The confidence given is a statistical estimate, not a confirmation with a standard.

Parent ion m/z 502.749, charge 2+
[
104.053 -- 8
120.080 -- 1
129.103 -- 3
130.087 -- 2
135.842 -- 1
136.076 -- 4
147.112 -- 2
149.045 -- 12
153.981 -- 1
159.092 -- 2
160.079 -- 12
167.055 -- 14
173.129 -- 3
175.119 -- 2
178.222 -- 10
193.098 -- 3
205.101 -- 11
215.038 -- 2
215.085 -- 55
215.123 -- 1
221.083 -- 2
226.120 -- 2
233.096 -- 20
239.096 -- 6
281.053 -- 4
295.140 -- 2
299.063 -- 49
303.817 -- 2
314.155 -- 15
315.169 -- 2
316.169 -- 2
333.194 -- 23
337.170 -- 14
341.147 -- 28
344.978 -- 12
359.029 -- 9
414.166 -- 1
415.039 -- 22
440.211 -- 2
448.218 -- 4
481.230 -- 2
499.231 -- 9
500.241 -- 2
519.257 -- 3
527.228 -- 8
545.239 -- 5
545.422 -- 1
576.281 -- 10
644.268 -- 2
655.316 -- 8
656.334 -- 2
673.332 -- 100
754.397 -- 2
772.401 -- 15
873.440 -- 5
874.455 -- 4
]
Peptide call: MTVPGADWK 99%
Modified residues: none | Calculated monoisotopic mass: 1003.4797 Da | Cleavages seen: 8 of 8 | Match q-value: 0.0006 | Observed mass: 1003.483 Da | Peptide ends: one end was not made by the enzyme | Order not fixed by the main ion series: none
Fragment matches: y1 (147.112), y2 (333.194), y3 (448.218), y4 (519.257), y5 (576.281), y6 (673.332), y6 2+ (337.170), y7 (772.401), y8 (873.440), b2 (233.096), y1-H2O (129.103), y1-NH3 (130.087), y2-NH3 (316.169), y6-H2O (655.316), y7-H2O (754.397), b2-H2O (215.085), b3-H2O (314.155), a2 (205.101), internal PGA (226.120), internal PGAD (341.147), internal PGADW (527.228), imm(M) (104.053), imm(W) (159.092)

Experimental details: The sample was sourced from Pyropia haitanensis. Recorded for this sample: material: thalli; treatment: hydrated (control). Enzyme used for proteolysis: trypsin. Mass spectrometer: Orbitrap Fusion Lumos. Fragmentation method: HCD.